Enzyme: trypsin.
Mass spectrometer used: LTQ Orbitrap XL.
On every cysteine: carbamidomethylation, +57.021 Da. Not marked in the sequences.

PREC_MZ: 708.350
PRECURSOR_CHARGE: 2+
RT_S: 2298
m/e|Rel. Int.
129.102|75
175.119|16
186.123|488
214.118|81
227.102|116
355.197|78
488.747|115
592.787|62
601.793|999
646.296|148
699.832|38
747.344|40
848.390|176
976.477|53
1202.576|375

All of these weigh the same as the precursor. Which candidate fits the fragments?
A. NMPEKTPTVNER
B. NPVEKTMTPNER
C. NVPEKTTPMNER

NVPEKTTPMNER, listed as C. b and y ion matches: 1 for A, 5 for B and 9 for C.

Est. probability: 0.99
Marked peaks: {"y1": 175.119, "a2": 186.123, "b2": 214.118, "int(PE)": 227.102, "int(PEK)": 355.197, "y8 2+": 488.747, "y10-H2O 2+": 592.787, "y10 2+": 601.793, "y5": 646.296, "prec-NH3 2+": 699.832, "y6": 747.344, "y7": 848.390, "y8": 976.477, "y10": 1202.576}